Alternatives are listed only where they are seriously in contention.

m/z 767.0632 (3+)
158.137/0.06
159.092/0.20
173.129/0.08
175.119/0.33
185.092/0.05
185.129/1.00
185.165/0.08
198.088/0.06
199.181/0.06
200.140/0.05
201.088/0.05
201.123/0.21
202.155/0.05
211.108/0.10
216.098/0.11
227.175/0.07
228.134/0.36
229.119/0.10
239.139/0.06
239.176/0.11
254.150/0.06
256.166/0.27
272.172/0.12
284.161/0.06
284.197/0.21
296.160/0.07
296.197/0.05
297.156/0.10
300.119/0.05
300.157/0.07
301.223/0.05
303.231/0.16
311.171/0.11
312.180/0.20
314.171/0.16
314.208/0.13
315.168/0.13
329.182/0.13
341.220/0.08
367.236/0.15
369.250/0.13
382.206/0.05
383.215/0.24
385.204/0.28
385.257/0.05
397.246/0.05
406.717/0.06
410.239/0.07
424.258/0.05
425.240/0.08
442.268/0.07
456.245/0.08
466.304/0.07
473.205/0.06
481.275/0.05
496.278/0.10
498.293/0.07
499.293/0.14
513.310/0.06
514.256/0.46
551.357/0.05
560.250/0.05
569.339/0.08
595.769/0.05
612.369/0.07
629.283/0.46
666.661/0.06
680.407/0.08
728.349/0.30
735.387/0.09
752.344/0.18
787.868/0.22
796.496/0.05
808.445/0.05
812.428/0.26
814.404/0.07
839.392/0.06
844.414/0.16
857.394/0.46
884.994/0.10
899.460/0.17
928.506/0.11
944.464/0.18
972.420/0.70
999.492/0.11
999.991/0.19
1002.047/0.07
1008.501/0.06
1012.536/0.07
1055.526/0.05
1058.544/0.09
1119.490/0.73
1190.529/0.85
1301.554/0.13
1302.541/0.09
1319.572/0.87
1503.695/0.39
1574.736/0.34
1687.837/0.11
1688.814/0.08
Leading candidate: ALVQSLLAK[Propionyl]EAFDEVDMAHR
Conf.: good, 90%
Other contenders: none
Mods: propionylation on K9; Monoisotopic mass: 2298.1678 Da; Explained intensity: 76%; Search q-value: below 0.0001; Organism: Homo sapiens; Measured neutral mass: 2298.168 Da
Explained peaks: y1 = 175.119; y2 = 312.180; y3 = 383.215; y4 = 514.256; y5 = 629.283; y6 = 728.349; y7 = 857.394; y8 = 972.420; y9 = 1119.490; y9++ = 560.250; y10 = 1190.529; y10++ = 595.769; y11 = 1319.572; y12 = 1503.695; y12++ = 752.344; y13 = 1574.736; y13++ = 787.868; y14++ = 844.414; y16++ = 944.464; y17++ = 1008.501; b2 = 185.129; b3 = 284.197; b5 = 499.293; b6 = 612.369; b8 = 796.496; y7-H2O = 839.392; y11-H2O = 1301.554; y11-NH3 = 1302.541; y17-H2O++ = 999.492; y17-NH3++ = 999.991; b5-H2O = 481.275; internal-SL-CO = 173.129; internal-QS-H2O = 198.088; internal-LL-CO = 199.181; internal-VQ-CO = 200.140; internal-EA = 201.088; internal-SL = 201.123; internal-EV-H2O = 211.108; internal-QS = 216.098; internal-LL = 227.175; internal-VQ = 228.134; internal-EV = 229.119; internal-AK[Propionyl] = 256.166; internal-K[Propionyl]E-H2O = 296.160; internal-SLL-H2O = 296.197; internal-VQS-H2O = 297.156; internal-QSL-H2O = 311.171; internal-K[Propionyl]E = 314.171; internal-SLL = 314.208; internal-VQS = 315.168; internal-QSL = 329.182; internal-LVQ = 341.220; internal-LAK[Propionyl] = 369.250; internal-QSLL = 442.268; internal-AK[Propionyl]EA = 456.245; internal-LAK[Propionyl]E = 498.293

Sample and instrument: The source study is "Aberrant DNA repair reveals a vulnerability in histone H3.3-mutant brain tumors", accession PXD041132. Organism of origin: Homo sapiens. Conditions of this sample: strain: U2OS; material: cells (histone gel bands from total extract). Proteins were cut into peptides with trypsin. Fragment spectra were generated by HCD and measured on Q Exactive HF.